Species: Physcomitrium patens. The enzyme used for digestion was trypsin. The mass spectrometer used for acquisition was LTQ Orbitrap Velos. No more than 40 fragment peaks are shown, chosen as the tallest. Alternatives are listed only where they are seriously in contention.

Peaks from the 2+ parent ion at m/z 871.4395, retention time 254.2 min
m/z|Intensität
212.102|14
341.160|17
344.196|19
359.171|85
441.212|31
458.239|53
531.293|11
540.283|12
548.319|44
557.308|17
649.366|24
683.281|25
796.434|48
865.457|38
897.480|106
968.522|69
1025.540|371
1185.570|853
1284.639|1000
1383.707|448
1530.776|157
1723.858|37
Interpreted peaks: 548.32 is y4, 649.37 is y5 +T, 796.43 is y6 +F, 897.48 is y7 +T, 968.52 is y8 +A, 1025.54 is y9 +G, 1185.57 is y10 +C[Carbamidomethyl], 1284.64 is y11 +V, 1383.71 is y12 +V, 1530.78 is y13 +F, 212.10 is b2 +NP, 359.17 is b3 +F, 458.24 is b4 +V, 557.31 is b5 +V, 531.29 is y4-NH3, 341.16 is b3-H2O, 441.21 is b4-NH3, 540.28 is b5-NH3, 344.20 is internal PFV
Best hit: NPFVVC[Carbamidomethyl]GATFTPIYR
Reliability: 99%
Elemental formula: C81H120N20O21S | Taxon: Physcomitrium patens | Neutral mass: 1740.864 Da | Residues the ladder does not order: N1-P2, P12-R15